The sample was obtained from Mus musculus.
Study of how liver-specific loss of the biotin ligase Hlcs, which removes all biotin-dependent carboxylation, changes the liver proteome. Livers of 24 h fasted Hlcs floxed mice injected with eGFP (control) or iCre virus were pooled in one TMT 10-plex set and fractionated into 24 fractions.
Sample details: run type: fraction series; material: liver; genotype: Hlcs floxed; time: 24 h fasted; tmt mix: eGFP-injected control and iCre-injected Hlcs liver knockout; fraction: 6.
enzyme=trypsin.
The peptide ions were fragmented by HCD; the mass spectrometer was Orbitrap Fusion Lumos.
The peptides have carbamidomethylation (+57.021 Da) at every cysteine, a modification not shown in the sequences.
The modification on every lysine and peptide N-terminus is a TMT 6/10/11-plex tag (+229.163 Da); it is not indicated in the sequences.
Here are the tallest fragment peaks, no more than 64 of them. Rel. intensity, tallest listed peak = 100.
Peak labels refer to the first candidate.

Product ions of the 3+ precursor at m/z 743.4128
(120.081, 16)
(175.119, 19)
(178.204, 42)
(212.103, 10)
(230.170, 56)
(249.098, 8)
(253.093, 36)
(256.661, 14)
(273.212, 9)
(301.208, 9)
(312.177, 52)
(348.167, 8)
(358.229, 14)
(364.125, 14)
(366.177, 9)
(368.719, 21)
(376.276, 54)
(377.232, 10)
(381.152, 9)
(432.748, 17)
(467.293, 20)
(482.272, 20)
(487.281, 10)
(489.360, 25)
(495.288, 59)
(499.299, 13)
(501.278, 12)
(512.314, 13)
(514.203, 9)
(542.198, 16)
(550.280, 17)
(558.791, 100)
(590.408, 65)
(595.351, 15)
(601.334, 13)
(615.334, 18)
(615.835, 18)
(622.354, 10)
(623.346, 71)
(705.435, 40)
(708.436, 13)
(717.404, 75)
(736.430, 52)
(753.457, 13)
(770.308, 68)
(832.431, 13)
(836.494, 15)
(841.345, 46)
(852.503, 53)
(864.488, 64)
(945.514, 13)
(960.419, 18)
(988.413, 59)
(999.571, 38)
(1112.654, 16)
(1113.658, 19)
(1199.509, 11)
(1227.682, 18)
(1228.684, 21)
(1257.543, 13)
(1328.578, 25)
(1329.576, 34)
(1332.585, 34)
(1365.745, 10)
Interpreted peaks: y1 at 376.276 | y2 at 489.360 | y3 at 590.408 | y4 at 705.435 | y5 at 852.503 | y6 at 999.571 | y7 at 1112.654 | y8 at 1227.682 | b1 at 301.208 | b2 at 358.229 | b3 at 495.288 | b4 at 623.346 | b4²⁺ at 312.177 | b5 at 736.430 | b5²⁺ at 368.719 | b6 at 864.488 | b6²⁺ at 432.748 | b7²⁺ at 501.278 | b8²⁺ at 558.791 | b9²⁺ at 615.334 | b8-NH3²⁺ at 550.280 | a1 at 273.212 | a3 at 467.293 | a4 at 595.351 | a5 at 708.436 | a6 at 836.494 | int HD at 253.093 | int HDL at 366.177 | int QHD at 381.152 | imm. F at 120.081 | whole tag at 230.170 | b9²⁺ iso1 at 615.835 | y7 iso1 at 1113.658 | y8 iso1 at 1228.684
Ranked matches: {"AGHQLQHDLFFDTLK": 0.99}
Modified residues: only the fixed ones
Molecular formula: C97[13C]8H160N24[15N]2O27
Monoisotopic mass: 2227.2155 Da
Mass error: +0.5 ppm
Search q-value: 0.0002
Neutral mass: 2227.217 Da